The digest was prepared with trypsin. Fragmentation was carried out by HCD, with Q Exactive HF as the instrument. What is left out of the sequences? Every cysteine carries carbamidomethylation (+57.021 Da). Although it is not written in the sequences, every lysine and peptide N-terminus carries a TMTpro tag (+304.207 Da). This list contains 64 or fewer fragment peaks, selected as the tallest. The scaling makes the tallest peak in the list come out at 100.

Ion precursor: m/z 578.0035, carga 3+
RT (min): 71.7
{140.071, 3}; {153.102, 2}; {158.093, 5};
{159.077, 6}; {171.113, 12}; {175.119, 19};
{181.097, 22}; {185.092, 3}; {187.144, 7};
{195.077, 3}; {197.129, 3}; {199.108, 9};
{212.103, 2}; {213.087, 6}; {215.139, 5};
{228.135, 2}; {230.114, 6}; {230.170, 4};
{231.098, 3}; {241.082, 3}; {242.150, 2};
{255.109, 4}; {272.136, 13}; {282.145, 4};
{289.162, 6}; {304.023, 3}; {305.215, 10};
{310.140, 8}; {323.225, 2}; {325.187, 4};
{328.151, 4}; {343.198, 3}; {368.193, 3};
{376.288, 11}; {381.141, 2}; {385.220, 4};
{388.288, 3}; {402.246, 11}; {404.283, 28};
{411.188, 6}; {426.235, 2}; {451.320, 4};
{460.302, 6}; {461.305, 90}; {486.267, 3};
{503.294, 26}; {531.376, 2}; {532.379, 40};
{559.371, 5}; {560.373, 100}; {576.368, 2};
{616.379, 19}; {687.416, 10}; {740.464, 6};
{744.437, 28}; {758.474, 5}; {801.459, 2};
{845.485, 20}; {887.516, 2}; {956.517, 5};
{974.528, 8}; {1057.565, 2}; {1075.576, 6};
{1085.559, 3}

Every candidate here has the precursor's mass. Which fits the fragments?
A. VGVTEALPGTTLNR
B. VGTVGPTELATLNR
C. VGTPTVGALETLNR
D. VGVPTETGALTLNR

Answer: D (VGVPTETGALTLNR).

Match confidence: 0.99
Peak assignments: 158.093 -> y1-NH3; 159.077 -> internal TG; 171.113 -> internal PT-CO; 175.119 -> y1; 181.097 -> internal PT-H2O; 187.144 -> internal LT-CO; 197.129 -> internal VP; 199.108 -> internal PT; 212.103 -> internal TGA-H2O; 213.087 -> internal TE-H2O; 215.139 -> internal LT; 228.135 -> internal LN; 230.114 -> internal TGA; 231.098 -> internal TE; 242.150 -> internal GAL; 272.136 -> y2-NH3; 289.162 -> y2; 305.215 -> whole tag; 310.140 -> internal PTE-H2O; 328.151 -> internal PTE; 343.198 -> internal TGAL; 376.288 -> a1; 385.220 -> y3-NH3; 402.246 -> y3; 404.283 -> b1; 461.305 -> b2; 486.267 -> y4-NH3; 503.294 -> y4; 532.379 -> a3; 560.373 -> b3; 616.379 -> y5; 687.416 -> y6; 740.464 -> b5-H2O; 744.437 -> y7; 758.474 -> b5; 845.485 -> y8; 887.516 -> b6; 956.517 -> y9-H2O; 974.528 -> y9; 1057.565 -> y10-H2O; 1075.576 -> y10